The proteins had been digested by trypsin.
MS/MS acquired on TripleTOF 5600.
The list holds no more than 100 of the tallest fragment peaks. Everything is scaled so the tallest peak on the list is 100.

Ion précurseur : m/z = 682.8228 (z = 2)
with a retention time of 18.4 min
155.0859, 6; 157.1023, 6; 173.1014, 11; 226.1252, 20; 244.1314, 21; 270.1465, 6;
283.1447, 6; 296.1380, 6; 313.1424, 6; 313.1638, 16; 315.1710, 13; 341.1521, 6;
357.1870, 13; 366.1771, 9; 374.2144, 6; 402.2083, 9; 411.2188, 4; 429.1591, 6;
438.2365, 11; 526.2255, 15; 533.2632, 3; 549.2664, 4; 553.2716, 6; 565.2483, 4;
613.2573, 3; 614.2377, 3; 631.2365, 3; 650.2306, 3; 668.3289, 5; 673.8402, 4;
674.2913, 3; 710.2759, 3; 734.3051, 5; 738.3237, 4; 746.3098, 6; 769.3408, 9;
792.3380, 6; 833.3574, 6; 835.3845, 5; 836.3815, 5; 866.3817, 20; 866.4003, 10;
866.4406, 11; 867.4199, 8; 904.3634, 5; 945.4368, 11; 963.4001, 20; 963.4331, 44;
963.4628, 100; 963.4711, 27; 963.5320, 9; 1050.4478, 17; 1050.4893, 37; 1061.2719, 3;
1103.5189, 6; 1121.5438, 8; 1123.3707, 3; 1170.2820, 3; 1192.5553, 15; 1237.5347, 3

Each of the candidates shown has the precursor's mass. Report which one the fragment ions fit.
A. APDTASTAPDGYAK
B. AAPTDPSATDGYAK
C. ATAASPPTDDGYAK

C, peptide ATAASPPTDDGYAK.

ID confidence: confident
Labelled peaks: 963.4331 = y9; 1050.4893 = y10; 244.1314 = b3; 226.1252 = b3-H2O; 866.3817 = y8; 1192.5553 = y12; 526.2255 = int. PPTDD; 315.1710 = b4; 438.2365 = y4; 945.4368 = y9-H2O; 402.2083 = b5; 769.3408 = y7; 1121.5438 = y11; 1103.5189 = y11-H2O; 155.0859 = b2-H2O; 429.1591 = int. PTDD; 553.2716 = y5; 673.8402 = parent-H2O++; 674.2913 = parent-NH3++